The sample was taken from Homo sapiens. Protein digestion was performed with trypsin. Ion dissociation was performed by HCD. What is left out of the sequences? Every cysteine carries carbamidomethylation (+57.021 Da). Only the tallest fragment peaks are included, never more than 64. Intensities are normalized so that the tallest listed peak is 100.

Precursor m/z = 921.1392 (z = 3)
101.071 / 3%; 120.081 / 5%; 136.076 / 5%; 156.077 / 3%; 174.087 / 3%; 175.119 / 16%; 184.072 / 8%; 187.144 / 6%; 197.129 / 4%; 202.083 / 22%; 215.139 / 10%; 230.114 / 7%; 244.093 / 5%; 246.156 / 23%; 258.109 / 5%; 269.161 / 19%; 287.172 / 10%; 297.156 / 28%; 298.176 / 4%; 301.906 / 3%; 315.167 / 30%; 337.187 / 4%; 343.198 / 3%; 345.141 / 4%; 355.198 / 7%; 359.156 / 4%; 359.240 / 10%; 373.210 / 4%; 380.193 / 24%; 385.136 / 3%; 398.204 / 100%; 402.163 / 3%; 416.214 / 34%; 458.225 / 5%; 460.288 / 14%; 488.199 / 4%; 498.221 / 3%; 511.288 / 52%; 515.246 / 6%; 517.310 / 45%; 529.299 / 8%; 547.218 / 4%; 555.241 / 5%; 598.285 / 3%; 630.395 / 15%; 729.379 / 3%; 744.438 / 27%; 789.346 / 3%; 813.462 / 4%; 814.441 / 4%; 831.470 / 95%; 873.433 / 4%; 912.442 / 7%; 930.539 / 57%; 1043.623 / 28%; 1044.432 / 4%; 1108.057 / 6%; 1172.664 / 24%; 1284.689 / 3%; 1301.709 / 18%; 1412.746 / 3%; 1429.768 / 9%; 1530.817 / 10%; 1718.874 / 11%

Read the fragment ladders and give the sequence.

Precursor at m/z 921.1392 and 3+, hence neutral mass 2760.396 Da.

Series: y; read from: C-terminus; start: water plus a proton (19.018):
y1 175.119: +156.101 = R
y2 246.156: +71.037 = A
y3 359.240: +113.084 = L/I
y4 460.288: +101.048 = T
y5 517.310: +57.022 = G
y6 630.395: +113.085 = L/I
y7 744.438: +114.043 = N
y8 831.470: +87.032 = S
y9 930.539: +99.069 = V
y10 1043.623: +113.084 = L/I
y11 1172.664: +129.041 = E
y12 1301.709: +129.045 = E
y13 1429.768: +128.059 = Q
y14 1530.817: +101.049 = T
y16 1718.874: +188.057 = possibly G + M
From the last y ion up to MH+: 1042.53 = unidentified residues

Take a proton (1.007) as the start and read the b series from the N-terminus:
b2 202.083: +201.076 = possibly N + S
b3 315.167: +113.084 = L/I
b4 416.214: +101.047 = T
b5 529.299: +113.085 = L/I
b? 873.433: +344.134 = unidentified residues

Between the cleavages of b 873.433 and y 1718.874, by the precursor mass: 170.10 = possibly A + V, or G + L/I

Partial sequence: [gap 201.076]LTL[gap 344.134][gap 170.10][gap 188.057]TQEELVSNLGTLAR. Any L could be I.

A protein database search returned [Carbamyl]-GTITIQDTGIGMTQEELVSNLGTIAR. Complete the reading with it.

201.076: [Carbamyl]-GT, 201.075 by calculation
344.134: QDT, 344.133 by calculation
170.10: GI, 170.106 by calculation
188.057: GM, 188.062 by calculation
Its calculated mass is 2760.396 Da, and the precursor gives 2760.396.

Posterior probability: 0.99
Matched peaks: {"imm. Q": 101.07, "a2": 174.09, "y1": 175.12, "b2-H2O": 184.07, "int TI-CO": 187.14, "int TI-H2O": 197.13, "b2": 202.08, "int TI": 215.14, "int TQ": 230.11, "int QD": 244.09, "y2": 246.16, "int QE": 258.11, "a3": 287.17, "b3-H2O": 297.16, "b3": 315.17, "int TIQ": 343.20, "int QDT": 345.14, "int TQE": 359.16, "y3": 359.24, "b4-H2O": 398.20, "int QDTG": 402.16, "b4": 416.21, "int TIQD": 458.23, "y4": 460.29, "int TQEE": 488.20, "b5-H2O": 511.29, "y5": 517.31, "b5": 529.30, "y6": 630.40, "y7": 744.44, "y8-H2O": 813.46, "y8-NH3": 814.44, "y8": 831.47, "b8": 873.43, "b9-H2O": 912.44, "y9": 930.54, "y10": 1043.62, "y21-H2O²⁺": 1108.06, "y11": 1172.66, "y12-NH3": 1284.69, "y12": 1301.71, "y13-NH3": 1412.75, "y13": 1429.77, "y14": 1530.82, "y16": 1718.87}